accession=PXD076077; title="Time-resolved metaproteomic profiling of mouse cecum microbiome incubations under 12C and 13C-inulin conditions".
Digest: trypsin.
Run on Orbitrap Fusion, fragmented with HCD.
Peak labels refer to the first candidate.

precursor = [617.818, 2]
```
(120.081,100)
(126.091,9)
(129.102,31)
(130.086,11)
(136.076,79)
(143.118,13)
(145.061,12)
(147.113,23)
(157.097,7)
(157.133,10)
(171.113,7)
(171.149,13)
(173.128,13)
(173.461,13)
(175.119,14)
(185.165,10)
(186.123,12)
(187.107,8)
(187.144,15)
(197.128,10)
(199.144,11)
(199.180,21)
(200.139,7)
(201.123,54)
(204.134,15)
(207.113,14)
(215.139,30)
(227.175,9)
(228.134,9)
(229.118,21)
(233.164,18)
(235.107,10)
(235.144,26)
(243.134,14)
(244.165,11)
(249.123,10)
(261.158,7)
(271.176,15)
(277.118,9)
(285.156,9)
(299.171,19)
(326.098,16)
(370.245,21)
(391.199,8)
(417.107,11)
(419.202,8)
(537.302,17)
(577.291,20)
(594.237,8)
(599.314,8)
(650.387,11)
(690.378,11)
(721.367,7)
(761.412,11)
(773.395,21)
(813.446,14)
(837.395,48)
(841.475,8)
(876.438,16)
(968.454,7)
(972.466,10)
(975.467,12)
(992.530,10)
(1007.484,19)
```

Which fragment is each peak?
| m/z | ion |
|---|---|
| 147.113 | y1 +K |
| 244.165 | y2 +P |
| 391.199 | y3 +M(ox) |
| 837.395 | y6 +PYW |
| 419.202 | y6++ |
| 157.097 | b2 +VG |
| 228.134 | b3 +A |
| 285.156 | b4 +G |
| 130.086 | y1-NH3 |
| 773.395 | y6-CH4SO |
| 129.102 | a2 |
| 200.139 | a3 |
| 299.171 | GAGL internal |
| 594.237 | PYWM(ox) internal |
| 136.076 | immonium Y |

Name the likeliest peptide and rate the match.
VGAGLPYWM(ox)PK
Est. probability: 99%

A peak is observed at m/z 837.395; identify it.
The ion observed at m/z 837.395 is y6. It represents the last 6 residues (PYWMPK), charge 1+.

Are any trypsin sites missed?
Zero.

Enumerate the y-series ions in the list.
y1, y2, y3 and y6.